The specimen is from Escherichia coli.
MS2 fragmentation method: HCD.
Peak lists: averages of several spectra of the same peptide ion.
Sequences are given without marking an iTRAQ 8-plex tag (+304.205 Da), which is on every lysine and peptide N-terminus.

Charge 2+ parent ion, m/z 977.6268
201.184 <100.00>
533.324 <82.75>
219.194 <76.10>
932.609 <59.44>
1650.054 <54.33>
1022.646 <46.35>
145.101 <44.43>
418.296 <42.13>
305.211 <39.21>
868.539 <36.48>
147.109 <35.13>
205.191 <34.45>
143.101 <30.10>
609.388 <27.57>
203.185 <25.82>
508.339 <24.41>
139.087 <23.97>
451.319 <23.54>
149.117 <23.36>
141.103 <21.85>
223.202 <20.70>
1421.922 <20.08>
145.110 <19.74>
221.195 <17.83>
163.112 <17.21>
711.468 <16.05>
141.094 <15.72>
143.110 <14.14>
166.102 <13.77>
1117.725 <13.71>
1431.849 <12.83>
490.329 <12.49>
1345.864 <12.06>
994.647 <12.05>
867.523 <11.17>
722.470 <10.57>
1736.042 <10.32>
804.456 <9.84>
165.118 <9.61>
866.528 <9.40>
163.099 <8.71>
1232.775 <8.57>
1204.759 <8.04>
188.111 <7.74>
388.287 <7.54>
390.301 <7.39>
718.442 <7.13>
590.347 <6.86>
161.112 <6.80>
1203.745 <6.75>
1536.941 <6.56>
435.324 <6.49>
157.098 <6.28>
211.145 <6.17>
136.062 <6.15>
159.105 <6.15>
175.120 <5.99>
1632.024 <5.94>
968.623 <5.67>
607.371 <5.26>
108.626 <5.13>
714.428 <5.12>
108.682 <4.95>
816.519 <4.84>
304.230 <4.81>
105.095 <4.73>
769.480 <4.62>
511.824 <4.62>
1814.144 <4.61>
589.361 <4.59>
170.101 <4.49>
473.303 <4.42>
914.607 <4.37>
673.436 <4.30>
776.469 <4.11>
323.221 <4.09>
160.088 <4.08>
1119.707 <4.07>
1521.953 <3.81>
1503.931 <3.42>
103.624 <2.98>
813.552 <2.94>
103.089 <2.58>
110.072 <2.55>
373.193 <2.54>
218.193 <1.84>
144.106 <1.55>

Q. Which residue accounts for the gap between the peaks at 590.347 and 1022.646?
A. The two peaks differ by 432.299; this matches lysine (K) with an iTRAQ 8-plex tag, residue mass 432.300.

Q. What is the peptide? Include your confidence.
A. LDGKPLLTGK
Reliability: 99%
Other possibilities: none in contention

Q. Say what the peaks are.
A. tag ion = 305.211; a1 = 390.301; b1 = 418.296; y1 = 451.319; y2-H2O = 490.329; y2 = 508.339; b2 = 533.324; b3 = 590.347; y3 = 609.388; b7²⁺ = 673.436; y8²⁺ = 711.468; y4 = 722.470; y6-H2O = 914.607; y6 = 932.609; precursor-H2O²⁺ = 968.623; a4 = 994.647; b4 = 1022.646; b5 = 1119.707; b6 = 1232.775; b7 = 1345.864; y8 = 1421.922; b9 = 1503.931; y9 = 1536.941

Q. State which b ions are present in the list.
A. b1, b2, b3, b4, b5, b6, b7 and b9.